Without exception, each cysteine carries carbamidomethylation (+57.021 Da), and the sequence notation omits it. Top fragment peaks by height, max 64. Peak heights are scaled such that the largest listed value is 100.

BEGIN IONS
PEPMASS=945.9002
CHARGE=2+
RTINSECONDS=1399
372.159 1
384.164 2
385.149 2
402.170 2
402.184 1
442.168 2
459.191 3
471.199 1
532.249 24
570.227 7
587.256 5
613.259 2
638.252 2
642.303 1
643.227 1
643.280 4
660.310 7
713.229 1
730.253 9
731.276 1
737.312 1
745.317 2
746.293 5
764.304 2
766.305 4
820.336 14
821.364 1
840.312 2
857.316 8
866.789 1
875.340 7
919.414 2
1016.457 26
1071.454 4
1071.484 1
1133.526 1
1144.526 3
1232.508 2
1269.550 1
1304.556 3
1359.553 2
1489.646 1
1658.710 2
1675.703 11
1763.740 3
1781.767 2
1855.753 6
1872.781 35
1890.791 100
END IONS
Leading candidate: QSWGQCQPVCQPQCK, probability 99%
Intensity explained: 76%
Cleavages seen: 10 of 14
Protein match: Nephronectin (Npnt, Q91V88)
Position in protein: 51-65
Neutral mass: 1889.786 Da
Order taken from the database: Q1-S2, P12-K15
Ions assigned: 384.164 (b3-18), 385.149 (b3-17), 402.170 (b3), 442.168 (b4-17), 459.191 (b4), 532.249 (y4), 570.227 (b5-17), 587.256 (b5), 643.280 (y5-17), 660.310 (y5), 730.253 (b6-17), 745.317 (y12^2), 820.336 (y6), 857.316 (b7-18), 875.340 (b7), 919.414 (y7), 1016.457 (y8), 1071.454 (b9), 1144.526 (y9), 1304.556 (y10), 1359.553 (b11), 1489.646 (y12), 1658.710 (y13-17), 1675.703 (y13), 1890.791 (parent)

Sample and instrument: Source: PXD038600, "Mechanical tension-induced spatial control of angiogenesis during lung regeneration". The sample was obtained from Mus musculus. The sample: strain: C57BL/6; material: lung; extract: extracellular matrix. The digest was prepared with trypsin. Acquisition was done on Q Exactive HF.